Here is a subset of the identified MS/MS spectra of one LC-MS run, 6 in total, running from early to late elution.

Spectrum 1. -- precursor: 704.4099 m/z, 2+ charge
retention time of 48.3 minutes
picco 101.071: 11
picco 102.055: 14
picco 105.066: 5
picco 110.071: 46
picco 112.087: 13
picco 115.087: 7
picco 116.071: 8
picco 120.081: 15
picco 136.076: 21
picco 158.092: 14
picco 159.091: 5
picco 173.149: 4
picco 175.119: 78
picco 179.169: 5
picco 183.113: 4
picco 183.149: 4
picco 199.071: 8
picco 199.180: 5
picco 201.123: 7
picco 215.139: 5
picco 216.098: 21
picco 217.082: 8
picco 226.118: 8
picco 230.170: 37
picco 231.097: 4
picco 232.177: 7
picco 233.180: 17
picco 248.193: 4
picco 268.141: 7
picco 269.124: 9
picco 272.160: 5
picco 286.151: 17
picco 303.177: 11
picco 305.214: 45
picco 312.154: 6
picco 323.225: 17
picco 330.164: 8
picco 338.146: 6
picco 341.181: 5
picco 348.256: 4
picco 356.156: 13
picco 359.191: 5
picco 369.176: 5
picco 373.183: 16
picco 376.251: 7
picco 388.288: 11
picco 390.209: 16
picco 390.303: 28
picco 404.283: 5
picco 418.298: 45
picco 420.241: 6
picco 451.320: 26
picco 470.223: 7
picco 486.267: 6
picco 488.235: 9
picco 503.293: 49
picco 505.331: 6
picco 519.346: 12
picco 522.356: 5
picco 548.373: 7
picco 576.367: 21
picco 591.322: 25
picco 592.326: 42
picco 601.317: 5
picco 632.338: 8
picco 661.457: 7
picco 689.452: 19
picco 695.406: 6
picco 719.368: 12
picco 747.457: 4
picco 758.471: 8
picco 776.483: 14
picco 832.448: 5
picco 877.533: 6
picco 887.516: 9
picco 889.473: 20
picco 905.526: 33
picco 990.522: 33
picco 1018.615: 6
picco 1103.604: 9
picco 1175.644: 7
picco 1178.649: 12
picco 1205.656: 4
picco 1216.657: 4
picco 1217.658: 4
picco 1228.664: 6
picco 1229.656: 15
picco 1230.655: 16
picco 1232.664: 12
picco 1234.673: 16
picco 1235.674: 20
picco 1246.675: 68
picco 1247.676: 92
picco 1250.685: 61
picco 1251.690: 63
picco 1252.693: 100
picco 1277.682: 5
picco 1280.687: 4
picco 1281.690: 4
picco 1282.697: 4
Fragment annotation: 175.119 y1, 303.177 y2, 390.209 y3, 503.293 y4, 632.338 y5, 719.368 y6, 832.448 y7, 889.473 y8, 990.522 y9, 418.298 b1, 519.346 b2, 576.367 b3, 689.452 b4, 776.483 b5, 905.526 b6, 1018.615 b7, 158.092 y1-NH3, 286.151 y2-NH3, 373.183 y3-NH3, 486.267 y4-NH3, 758.471 b5-H2O, 887.516 b6-H2O, 390.303 a1, 548.373 a3, 661.457 a4, 877.533 a6, 695.406 prec-H2O++, 272.160 internal TGL, 312.154 internal LSE-H2O, 330.164 internal LSE, 359.191 internal TGLS, 101.071 imm Q, 102.055 imm E, 112.087 imm R-NH3, 305.214 cleaved tag
Top hit: [TMTpro]-LTGLSEISQR, probability 99%
Formula: C54[13C]7H107N15[15N]2O20 | Monoisotopic mass: 1406.8054 Da | Mass error: -0.1 ppm | Protein: Dedicator of cytokinesis protein 10 (DOCK10, Q96BY6) | Organism: Homo sapiens | Stretches of unproven order: none

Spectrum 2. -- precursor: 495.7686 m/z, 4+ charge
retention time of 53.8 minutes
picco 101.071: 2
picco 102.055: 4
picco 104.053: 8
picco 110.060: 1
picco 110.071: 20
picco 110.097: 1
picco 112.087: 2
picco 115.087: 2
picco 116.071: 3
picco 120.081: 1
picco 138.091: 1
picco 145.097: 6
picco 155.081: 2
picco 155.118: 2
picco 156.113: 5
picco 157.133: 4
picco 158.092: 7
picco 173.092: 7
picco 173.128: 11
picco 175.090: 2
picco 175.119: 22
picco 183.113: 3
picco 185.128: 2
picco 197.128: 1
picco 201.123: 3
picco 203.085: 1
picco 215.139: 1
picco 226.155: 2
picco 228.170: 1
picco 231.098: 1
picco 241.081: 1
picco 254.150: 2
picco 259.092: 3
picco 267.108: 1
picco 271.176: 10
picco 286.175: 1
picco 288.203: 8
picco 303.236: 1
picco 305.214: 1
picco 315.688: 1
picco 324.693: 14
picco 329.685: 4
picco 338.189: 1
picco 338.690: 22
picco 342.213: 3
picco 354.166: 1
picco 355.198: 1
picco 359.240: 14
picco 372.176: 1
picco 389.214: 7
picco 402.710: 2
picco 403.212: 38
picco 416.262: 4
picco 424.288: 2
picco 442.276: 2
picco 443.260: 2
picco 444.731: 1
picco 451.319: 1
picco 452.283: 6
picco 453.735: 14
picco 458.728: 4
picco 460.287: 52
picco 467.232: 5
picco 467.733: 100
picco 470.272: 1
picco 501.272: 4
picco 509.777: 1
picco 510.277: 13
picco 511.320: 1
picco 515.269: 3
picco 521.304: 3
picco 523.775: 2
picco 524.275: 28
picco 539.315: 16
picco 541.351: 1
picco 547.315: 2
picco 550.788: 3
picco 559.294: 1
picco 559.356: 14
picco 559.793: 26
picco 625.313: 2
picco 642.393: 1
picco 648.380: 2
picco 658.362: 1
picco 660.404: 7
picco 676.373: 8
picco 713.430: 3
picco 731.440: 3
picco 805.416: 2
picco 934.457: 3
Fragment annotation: 175.119 y1, 288.203 y2, 359.240 y3, 460.287 y4, 559.356 y5, 660.404 y6, 731.440 y7, 452.283 b1, 539.315 b2, 676.373 b3, 338.690 b3++, 805.416 b4, 403.212 b4++, 934.457 b5, 467.733 b5++, 524.275 b6++, 559.793 b7++, 625.313 b8++, 158.092 y1-NH3, 271.176 y2-NH3, 342.213 y3-NH3, 442.276 y4-H2O, 443.260 y4-NH3, 642.393 y6-H2O, 713.430 y7-H2O, 521.304 b2-H2O, 658.362 b3-H2O, 329.685 b3-H2O++, 458.728 b5-H2O++, 515.269 b6-H2O++, 550.788 b7-H2O++, 424.288 a1, 511.320 a2, 648.380 a3, 145.097 internal AT-CO, 155.081 internal AT-H2O, 157.133 internal IA-CO, 173.092 internal AT, 173.128 internal TV-CO, 175.090 internal AM-CO, 183.113 internal TV-H2O, 185.128 internal IA, 201.123 internal TV, 203.085 internal AM, 231.098 internal EE-CO, 241.081 internal EE-H2O, 259.092 internal EE, 267.108 internal HE, 286.175 internal TAL, 354.166 internal EEI-H2O, 372.176 internal EEI, 102.055 imm E, 104.053 imm M, 110.071 imm H, 112.087 imm R-NH3, 120.081 imm F, 305.214 cleaved tag
Top hit: [TMTpro]-FSHEEIAMATVTALR, probability 99%
Formula: C81[13C]7H143N21[15N]2O26S | Monoisotopic mass: 1979.0471 Da | Mass error: -0.9 ppm | Protein: Fructose-bisphosphate aldolase A (ALDOA, P04075) | Organism: Homo sapiens | Stretches of unproven order: none

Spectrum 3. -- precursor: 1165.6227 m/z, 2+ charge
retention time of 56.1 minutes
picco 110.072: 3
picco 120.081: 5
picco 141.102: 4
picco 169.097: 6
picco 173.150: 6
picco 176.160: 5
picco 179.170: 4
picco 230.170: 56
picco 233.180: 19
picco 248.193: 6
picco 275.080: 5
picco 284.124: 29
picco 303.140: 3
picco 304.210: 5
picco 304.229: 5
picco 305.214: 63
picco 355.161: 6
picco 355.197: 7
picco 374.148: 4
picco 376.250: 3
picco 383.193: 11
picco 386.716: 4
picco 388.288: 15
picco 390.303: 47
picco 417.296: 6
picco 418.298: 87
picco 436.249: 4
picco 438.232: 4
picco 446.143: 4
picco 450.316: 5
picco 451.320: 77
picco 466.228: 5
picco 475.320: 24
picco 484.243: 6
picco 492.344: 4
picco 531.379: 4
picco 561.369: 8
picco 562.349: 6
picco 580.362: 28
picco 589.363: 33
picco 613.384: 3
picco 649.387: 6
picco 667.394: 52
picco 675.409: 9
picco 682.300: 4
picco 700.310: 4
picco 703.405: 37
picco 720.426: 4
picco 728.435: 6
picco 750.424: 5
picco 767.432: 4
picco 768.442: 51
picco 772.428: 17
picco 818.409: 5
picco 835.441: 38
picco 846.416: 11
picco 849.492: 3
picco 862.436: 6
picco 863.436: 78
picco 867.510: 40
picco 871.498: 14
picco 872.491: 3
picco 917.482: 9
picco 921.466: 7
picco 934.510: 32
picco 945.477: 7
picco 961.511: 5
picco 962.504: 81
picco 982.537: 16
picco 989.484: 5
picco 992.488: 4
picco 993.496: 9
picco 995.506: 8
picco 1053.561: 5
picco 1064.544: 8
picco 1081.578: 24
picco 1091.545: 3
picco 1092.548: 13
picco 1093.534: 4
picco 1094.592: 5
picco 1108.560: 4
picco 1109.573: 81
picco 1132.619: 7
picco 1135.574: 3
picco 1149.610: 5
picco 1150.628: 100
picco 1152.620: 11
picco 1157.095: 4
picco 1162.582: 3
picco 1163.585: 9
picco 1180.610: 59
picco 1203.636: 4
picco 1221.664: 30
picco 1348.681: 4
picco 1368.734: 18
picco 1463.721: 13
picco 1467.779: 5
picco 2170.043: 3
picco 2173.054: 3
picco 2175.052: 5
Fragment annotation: 451.320 y1, 580.362 y2, 667.394 y3, 768.442 y4, 867.510 y5, 982.537 y6, 1150.628 y8, 1221.664 y9, 1368.734 y10, 418.298 b1, 475.320 b2, 589.363 b3, 703.405 b4, 863.436 b5, 962.504 b6, 1109.573 b7, 1180.610 b8, 1463.721 b11, 562.349 y2-H2O, 649.387 y3-H2O, 750.424 y4-H2O, 849.492 y5-H2O, 1132.619 y8-H2O, 862.436 y13-H2O++, 846.416 b5-NH3, 945.477 b6-NH3, 1092.548 b7-NH3, 1163.585 b8-NH3, 390.303 a1, 561.369 a3, 675.409 a4, 835.441 a5, 934.510 a6, 1081.578 a7, 1152.620 a8, 1157.095 prec-NH3++, 141.102 internal AP-CO, 169.097 internal AP, 275.080 internal NC[Carbamidomethyl], 284.124 internal PAD, 355.161 internal APAD, 374.148 internal NC[Carbamidomethyl]V, 383.193 internal PADV, 446.143 internal GNNC[Carbamidomethyl], 484.243 internal PADVT, 120.081 imm F, 305.214 cleaved tag
Top hit: [TMTpro]-LGNNC[Carbamidomethyl]VFAPADVTSEK[TMTpro], probability 99%
Formula: C89[13C]14H166N22[15N]4O32S | Monoisotopic mass: 2329.2233 Da | Mass error: +3.2 ppm | Protein: 3-hydroxyacyl-CoA dehydrogenase type-2 (HSD17B10, Q99714) | Organism: Homo sapiens | Stretches of unproven order: P9-A10

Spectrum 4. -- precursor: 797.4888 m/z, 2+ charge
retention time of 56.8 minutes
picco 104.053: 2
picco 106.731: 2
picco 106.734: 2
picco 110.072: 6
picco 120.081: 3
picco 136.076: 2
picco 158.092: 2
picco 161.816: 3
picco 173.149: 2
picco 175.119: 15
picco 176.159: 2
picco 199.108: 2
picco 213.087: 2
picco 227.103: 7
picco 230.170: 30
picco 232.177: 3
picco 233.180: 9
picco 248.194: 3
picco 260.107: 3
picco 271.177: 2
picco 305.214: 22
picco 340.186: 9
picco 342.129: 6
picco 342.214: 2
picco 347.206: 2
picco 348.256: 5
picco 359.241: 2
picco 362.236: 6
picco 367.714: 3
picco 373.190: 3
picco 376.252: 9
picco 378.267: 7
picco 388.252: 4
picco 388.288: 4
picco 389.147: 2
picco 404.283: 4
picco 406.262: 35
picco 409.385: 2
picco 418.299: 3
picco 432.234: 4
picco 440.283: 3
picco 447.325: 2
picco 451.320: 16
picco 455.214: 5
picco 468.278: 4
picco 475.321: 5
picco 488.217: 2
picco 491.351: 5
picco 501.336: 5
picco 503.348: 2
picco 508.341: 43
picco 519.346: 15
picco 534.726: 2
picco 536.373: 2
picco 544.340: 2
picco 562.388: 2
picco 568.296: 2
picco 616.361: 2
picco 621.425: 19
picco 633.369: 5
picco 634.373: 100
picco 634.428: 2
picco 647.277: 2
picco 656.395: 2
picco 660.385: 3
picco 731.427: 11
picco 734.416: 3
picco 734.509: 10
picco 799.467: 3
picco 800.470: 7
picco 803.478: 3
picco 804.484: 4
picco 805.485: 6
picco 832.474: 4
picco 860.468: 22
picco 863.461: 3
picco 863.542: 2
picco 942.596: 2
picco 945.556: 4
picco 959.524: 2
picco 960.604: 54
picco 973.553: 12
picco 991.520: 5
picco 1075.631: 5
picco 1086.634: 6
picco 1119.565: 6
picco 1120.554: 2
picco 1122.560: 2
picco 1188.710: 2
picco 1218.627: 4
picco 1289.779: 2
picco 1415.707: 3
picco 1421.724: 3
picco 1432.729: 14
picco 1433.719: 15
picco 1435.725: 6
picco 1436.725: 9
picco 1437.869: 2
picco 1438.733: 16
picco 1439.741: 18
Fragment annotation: 451.320 y1, 508.341 y2, 621.425 y3, 734.509 y4, 960.604 y6, 1075.631 y7, 1188.710 y8, 406.262 b1, 519.346 b2, 634.373 b3, 731.427 b4, 860.468 b5, 973.553 b6, 1086.634 b7, 359.241 y4-NH3++, 942.596 y6-H2O, 501.336 b2-H2O, 616.361 b3-H2O, 378.267 a1, 491.351 a2, 832.474 a5, 945.556 a6, 199.108 internal PE-CO, 213.087 internal DP, 227.103 internal PE, 340.186 internal PEL, 342.129 internal DPE, 455.214 internal IDPE, 305.214 cleaved tag
Top hit: [TMTpro]-TIDPELLGK[TMTpro], probability 99%
Formula: C60[13C]14H126N12[15N]4O21 | Monoisotopic mass: 1592.9635 Da | Mass error: -0.3 ppm | Protein: N-acetylglucosamine-6-sulfatase (GNS, P15586) | Organism: Homo sapiens | Stretches of unproven order: none

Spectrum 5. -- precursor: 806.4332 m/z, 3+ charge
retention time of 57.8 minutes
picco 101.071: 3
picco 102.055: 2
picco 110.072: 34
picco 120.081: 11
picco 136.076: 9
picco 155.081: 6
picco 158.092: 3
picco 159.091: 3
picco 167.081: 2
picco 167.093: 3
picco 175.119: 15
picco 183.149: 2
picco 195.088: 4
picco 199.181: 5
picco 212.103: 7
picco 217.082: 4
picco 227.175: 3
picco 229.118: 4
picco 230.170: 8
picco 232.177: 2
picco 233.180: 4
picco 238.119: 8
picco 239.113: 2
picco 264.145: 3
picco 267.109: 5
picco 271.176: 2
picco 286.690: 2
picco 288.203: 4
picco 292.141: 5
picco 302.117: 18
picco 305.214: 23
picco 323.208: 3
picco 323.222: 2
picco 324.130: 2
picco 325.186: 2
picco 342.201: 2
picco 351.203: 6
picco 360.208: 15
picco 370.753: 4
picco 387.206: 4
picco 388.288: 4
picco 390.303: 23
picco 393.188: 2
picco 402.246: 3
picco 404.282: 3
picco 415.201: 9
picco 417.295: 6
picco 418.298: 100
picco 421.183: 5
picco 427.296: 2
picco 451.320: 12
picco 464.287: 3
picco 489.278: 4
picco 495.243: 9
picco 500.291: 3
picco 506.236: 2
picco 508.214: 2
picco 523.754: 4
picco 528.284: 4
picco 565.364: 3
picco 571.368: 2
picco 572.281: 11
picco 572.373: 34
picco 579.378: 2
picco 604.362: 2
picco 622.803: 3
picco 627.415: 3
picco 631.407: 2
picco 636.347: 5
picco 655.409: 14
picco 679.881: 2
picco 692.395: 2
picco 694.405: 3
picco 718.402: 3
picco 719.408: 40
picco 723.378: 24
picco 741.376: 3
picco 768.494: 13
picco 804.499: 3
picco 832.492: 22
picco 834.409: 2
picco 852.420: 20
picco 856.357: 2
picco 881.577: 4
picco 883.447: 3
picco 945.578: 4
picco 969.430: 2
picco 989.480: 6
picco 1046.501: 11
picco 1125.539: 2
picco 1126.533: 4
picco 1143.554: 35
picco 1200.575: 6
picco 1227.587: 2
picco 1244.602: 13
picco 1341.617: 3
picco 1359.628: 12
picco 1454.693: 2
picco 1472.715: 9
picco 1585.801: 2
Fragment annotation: 175.119 y1, 288.203 y2, 402.246 y3, 489.278 y4, 636.347 y5, 723.378 y6, 852.420 y7, 989.480 y8, 495.243 y8++, 1046.501 y9, 523.754 y9++, 1143.554 y10, 572.281 y10++, 1244.602 y11, 622.803 y11++, 1359.628 y12, 1472.715 y13, 1585.801 y14, 418.298 b1, 572.373 b3, 719.408 b4, 832.492 b5, 945.578 b6, 158.092 y1-NH3, 271.176 y2-NH3, 834.409 y7-H2O, 1125.539 y10-H2O, 1126.533 y10-NH3, 1341.617 y12-H2O, 1454.693 y13-H2O, 655.409 b4-CH4SO, 768.494 b5-CH4SO, 881.577 b6-CH4SO, 390.303 a1, 804.499 a5, 155.081 internal PG, 167.093 internal GH-CO, 195.088 internal GH, 199.181 internal LI-CO, 217.082 internal DT, 227.175 internal LI, 229.118 internal ID, 239.113 internal HE-CO, 267.109 internal HE, 292.141 internal PGH, 302.117 internal PGM[Oxidation], 324.130 internal GHE, 342.201 internal IID, 393.188 internal TPGH, 415.201 internal PGM[Oxidation]L, 421.183 internal PGHE, 508.214 internal PGHES, 528.284 internal PGM[Oxidation]LI, 102.055 imm E, 110.072 imm H, 120.081 imm F, 305.214 cleaved tag
Top hit: [TMTpro]-IPGM[Oxidation]LIIDTPGHESFSNLR, probability 99%
Formula: C101[13C]7H174N26[15N]2O32S | Monoisotopic mass: 2416.2745 Da | Mass error: +1.3 ppm | Protein: Eukaryotic translation initiation factor 5B (EIF5B, O60841) | Organism: Homo sapiens | Stretches of unproven order: P2-G3

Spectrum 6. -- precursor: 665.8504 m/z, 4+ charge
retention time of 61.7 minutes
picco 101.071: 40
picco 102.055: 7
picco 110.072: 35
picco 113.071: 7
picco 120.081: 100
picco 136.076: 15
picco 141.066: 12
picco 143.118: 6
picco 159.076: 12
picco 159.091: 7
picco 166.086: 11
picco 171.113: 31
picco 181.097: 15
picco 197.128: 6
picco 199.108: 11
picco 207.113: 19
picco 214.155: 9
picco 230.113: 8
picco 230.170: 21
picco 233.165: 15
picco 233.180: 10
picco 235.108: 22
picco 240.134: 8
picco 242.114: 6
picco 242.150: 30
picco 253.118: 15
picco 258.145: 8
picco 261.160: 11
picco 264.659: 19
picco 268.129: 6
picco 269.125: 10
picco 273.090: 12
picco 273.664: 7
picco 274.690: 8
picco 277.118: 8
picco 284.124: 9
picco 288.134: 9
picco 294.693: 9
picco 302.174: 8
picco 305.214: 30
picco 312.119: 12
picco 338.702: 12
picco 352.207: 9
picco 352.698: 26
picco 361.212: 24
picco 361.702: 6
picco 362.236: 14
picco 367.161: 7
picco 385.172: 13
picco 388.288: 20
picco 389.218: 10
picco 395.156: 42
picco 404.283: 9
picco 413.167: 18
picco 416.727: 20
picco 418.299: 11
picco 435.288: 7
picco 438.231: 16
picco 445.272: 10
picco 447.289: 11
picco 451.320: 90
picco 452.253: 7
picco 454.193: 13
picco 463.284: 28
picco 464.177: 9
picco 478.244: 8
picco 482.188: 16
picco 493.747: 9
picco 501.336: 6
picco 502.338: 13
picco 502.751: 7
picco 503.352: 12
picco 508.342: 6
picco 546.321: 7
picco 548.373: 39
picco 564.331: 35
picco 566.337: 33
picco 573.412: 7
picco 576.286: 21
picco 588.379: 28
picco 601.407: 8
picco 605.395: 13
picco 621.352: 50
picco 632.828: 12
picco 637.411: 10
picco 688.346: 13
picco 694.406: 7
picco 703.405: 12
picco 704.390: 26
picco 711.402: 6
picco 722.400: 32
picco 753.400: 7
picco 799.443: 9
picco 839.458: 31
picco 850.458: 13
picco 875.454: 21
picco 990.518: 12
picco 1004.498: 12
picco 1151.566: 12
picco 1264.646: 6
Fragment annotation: 451.320 y1, 588.379 y2, 294.693 y2++, 703.405 y3, 352.207 y3++, 875.454 y5, 438.231 y5++, 1004.498 y6, 502.751 y6++, 1151.566 y7, 576.286 y7++, 1264.646 y8, 632.828 y8++, 753.400 y10++, 362.236 b1, 463.284 b2, 564.331 b3, 621.352 b4, 722.400 b5, 850.458 b6, 493.747 y6-H2O++, 688.346 y9-NH3++, 445.272 b2-H2O, 546.321 b3-H2O, 704.390 b5-H2O, 990.518 b8-H2O, 435.288 a2, 694.406 a5, 389.218 internal FLQ, 101.071 imm Q, 102.055 imm E, 110.072 imm H, 120.081 imm F, 305.214 cleaved tag
Top hit: [TMTpro]-GTTGTQASFLQLFEGDDHK[TMTpro], probability 99%
Formula: C105[13C]14H184N26[15N]4O38 | Monoisotopic mass: 2659.3739 Da | Mass error: -0.5 ppm | Protein: Adenylosuccinate lyase (ADSL, P30566) | Organism: Homo sapiens | Stretches of unproven order: A7-F9, L10-Q11, G15-D16

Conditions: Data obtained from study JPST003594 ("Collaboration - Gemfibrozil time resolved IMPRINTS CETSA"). Taxon: Homo sapiens. Time-resolved IMPRINTS-CETSA (thermal shift proteomics) study of PC3 prostate cancer cells treated with 1 mM gemfibrozil, to find proteins whose thermal stability changes over time after treatment. DMSO control and four treatment times (30 min, 2 h, 6 h, 12 h) in three biological replicates were TMT16-multiplexed per heating temperature and fractionated before LC-MS. Sample conditions: strain: PC3; fraction: 12. Digested with trypsin. Instrument: Q Exactive; fragmentation: HCD.